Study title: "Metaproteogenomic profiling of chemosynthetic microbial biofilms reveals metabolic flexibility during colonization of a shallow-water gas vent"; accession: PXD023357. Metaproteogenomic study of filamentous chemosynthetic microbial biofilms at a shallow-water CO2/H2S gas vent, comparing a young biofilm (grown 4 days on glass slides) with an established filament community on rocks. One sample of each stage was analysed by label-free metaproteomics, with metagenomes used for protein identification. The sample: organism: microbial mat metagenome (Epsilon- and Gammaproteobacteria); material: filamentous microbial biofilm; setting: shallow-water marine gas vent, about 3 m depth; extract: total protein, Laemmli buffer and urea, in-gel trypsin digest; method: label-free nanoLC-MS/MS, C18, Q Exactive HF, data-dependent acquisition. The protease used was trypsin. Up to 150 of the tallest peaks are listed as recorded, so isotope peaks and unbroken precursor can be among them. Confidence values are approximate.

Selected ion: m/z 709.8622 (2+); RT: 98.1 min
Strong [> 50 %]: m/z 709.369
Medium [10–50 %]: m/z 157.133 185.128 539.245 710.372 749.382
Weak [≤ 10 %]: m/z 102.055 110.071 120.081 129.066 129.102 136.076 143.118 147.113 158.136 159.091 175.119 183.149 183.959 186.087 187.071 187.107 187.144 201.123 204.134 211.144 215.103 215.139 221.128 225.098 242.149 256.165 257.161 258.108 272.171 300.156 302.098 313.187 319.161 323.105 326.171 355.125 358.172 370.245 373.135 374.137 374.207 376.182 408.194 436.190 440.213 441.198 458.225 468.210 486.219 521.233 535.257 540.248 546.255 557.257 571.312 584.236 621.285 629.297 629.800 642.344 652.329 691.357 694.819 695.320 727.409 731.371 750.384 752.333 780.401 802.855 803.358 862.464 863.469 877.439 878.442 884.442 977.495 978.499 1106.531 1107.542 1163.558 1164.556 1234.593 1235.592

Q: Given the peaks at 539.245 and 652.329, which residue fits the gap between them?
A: The difference is 113.084, which corresponds to leucine or isoleucine (L/I), residue mass 113.084.

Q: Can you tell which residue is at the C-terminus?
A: Lysine, K.

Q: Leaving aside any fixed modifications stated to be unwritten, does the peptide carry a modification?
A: No, none to report.

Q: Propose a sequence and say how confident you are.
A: ALAGEDIPIYGDGK
Assignment confidence: very high, 99%

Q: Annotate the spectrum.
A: [(102.055, "imm E"), (129.066, "int(AG)"), (129.102, "y1-H2O"), (136.076, "imm Y"), (147.113, "y1"), (157.133, "a2"), (158.136, "a2 13C"), (183.149, "int(IP-CO)"), (185.128, "b2"), (187.071, "int(GE)"), (187.107, "y2-NH3"), (204.134, "y2"), (211.144, "int(IP)"), (242.149, "int(LAG)"), (256.165, "b3"), (258.108, "int(AGE)"), (302.098, "int(GED)"), (313.187, "b4"), (319.161, "y3"), (326.171, "int(DIP)"), (358.172, "y4-H2O"), (373.135, "int(AGED)"), (374.137, "int(AGED) 13C"), (374.207, "int(PIY)"), (376.182, "y4"), (521.233, "y5-H2O"), (539.245, "y5"), (540.248, "y5 13C"), (546.255, "int(PIYGD)"), (557.257, "b6"), (652.329, "y6"), (731.371, "y7-H2O"), (749.382, "y7"), (750.384, "y7 13C"), (862.464, "y8"), (863.469, "y8 13C"), (977.495, "y9"), (978.499, "y9 13C"), (1106.531, "y10"), (1107.542, "y10 13C"), (1163.558, "y11"), (1164.556, "y11 13C"), (1234.593, "y12"), (1235.592, "y12 13C")]

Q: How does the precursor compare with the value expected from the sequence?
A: Calculated m/z: 709.8617; error: +0.7 ppm.

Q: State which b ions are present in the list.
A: b2, b3, b4 and b6.

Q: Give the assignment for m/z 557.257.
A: The annotation at m/z 557.257 is b6, which stands for the first 6 residues (ALAGED), charge 1+.

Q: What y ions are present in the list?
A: y1, y2, y3, y4, y5, y6, y7, y8, y9, y10, y11 and y12.